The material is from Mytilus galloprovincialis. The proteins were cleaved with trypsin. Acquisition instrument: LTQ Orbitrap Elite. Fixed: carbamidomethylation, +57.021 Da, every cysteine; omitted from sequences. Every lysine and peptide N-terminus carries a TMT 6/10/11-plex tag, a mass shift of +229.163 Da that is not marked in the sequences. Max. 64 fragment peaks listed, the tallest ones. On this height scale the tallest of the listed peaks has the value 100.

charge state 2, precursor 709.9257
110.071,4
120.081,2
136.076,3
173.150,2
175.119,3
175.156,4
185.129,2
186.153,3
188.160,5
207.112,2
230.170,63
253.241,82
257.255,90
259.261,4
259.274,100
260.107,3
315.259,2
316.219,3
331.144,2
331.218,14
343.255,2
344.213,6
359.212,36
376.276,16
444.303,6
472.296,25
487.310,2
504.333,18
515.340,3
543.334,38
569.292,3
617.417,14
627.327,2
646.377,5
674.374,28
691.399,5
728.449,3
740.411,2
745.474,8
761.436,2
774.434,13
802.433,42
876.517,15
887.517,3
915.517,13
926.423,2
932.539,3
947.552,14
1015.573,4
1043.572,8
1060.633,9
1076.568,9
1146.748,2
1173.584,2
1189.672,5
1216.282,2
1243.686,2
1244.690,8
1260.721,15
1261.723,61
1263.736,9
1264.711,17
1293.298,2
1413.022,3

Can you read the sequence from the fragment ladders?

From precursor m/z 709.9257 and charge 2+, the neutral mass comes to 1417.837 Da.

In the y series, reading runs from the C-terminus and begins at water plus a proton (19.018):
y1 376.276: +357.258 = K(+229.16)
y2 504.333: +128.057 = Q
y3 617.417: +113.084 = L/I
y4 745.474: +128.057 = Q
y5 876.517: +131.043 = M
y6 947.552: +71.035 = A
y7 1060.633: +113.081 = L/I
What remains between the final y ion and the whole peptide (MH+)? 358.21 = E with the terminal +229.16

From the N-terminus, the b series, with one proton (1.007) as its origin:
b1 359.212: +358.205 = E with the terminal +229.16
b2 472.296: +113.084 = L/I
b3 543.334: +71.038 = A
b4 674.374: +131.040 = M
b5 802.433: +128.059 = Q
b6 915.517: +113.084 = L/I
b7 1043.572: +128.055 = Q
From the last b ion to the whole peptide (MH+ - H2O): 357.26 = K(+229.16)

The matched sequence, ELAMQIQK, has a theoretical mass of 1417.837 Da. Telling L from I takes more than these masses.

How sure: 99%
Assignments:
230.170  tag ion
331.144  int(AMQ)
331.218  a1
359.212  b1
376.276  y1
444.303  a2
472.296  b2
487.310  y2-NH3
504.333  y2
515.340  a3
543.334  b3
617.417  y3
646.377  a4
674.374  b4
728.449  y4-NH3
745.474  y4
774.434  a5
802.433  b5
876.517  y5
887.517  a6
915.517  b6
947.552  y6
1015.573  a7
1043.572  b7
1060.633  y7